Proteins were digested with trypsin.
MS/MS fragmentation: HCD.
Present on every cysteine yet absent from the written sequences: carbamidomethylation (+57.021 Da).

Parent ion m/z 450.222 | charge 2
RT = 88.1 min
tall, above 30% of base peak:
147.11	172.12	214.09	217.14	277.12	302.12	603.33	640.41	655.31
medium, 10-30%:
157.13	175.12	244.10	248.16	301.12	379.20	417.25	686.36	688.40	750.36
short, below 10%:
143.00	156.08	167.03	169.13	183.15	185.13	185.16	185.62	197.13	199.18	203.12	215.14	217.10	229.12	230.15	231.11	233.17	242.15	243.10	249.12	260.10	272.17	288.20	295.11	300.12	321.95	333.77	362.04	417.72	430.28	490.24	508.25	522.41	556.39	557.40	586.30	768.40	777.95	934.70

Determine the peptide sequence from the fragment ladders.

The precursor sits at m/z 450.222 with charge 2+, so the neutral mass is 898.429 Da.

y ladder, starting at 19.018 for water plus a proton, read from the C-terminus:
y1 147.11: +128.09 = K
y2 248.16: +101.05 = T
y3 379.20: +131.04 = M
y4 508.25: +129.05 = E
y5 655.31: +147.06 = F
y6 768.40: +113.09 = L/I
Delta mass, final y ion to intact peptide (MH+): 131.04 = M

With a calculated mass of 898.429 Da, MIFEMTK is the matched peptide. Caveat: nothing in these steps tells L from I.

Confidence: near certain, 99%
Fragment annotation: y1 147.11 | y2 248.16 | y3 379.20 | y4 508.25 | y5 655.31 | y6 768.40 | y2-H2O 230.15 | y4-H2O 490.24 | a2 217.14